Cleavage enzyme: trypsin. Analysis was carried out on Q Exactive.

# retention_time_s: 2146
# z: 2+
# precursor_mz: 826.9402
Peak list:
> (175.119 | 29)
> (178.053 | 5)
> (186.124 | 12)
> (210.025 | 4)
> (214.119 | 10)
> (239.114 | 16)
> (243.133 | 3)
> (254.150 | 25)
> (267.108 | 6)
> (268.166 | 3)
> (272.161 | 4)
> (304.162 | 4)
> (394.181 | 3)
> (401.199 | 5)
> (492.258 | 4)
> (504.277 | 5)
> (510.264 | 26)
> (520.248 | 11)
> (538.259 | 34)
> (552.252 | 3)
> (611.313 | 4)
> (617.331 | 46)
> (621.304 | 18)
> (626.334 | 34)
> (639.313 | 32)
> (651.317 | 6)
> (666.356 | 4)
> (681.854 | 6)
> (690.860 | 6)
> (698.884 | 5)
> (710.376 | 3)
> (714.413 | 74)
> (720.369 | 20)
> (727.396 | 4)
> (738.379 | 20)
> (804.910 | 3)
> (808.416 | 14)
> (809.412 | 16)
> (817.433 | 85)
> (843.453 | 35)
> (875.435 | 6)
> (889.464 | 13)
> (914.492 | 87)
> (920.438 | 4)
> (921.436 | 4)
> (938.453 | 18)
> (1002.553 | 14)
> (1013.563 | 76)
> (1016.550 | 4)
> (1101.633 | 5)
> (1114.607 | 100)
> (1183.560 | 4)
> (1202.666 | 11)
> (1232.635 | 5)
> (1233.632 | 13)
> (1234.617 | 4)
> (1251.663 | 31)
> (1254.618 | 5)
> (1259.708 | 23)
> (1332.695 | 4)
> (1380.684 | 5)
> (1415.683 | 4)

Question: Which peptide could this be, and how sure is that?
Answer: {"AQGHGTVIALSSVAGER": "firm, 98%"}

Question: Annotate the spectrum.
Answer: 175.12 is y1; 239.11 is b3-H2O; 304.16 is y2; 394.18 is b4; 552.25 is b6; 651.32 is b7; 666.36 is b15-H2O++; 698.88 is y14++; 727.40 is y15++; 817.43 is b9-H2O; 889.46 is y9; 1002.55 is y10; 1101.63 is y11; 1202.67 is y12; 1259.71 is y13; 1332.70 is b15-NH3
Further peaks fit a co-eluting peptide: GTLEHTVAEPITVER (2+), giving 272.16 is b3; 504.28 is y4; 538.26 is b5; 639.31 is b6; 714.41 is y6; 738.38 is b7; 809.41 is b8; 843.45 is y7; 914.49 is y8; 938.45 is b9; 1013.56 is y9; 1114.61 is y10; 1251.66 is y11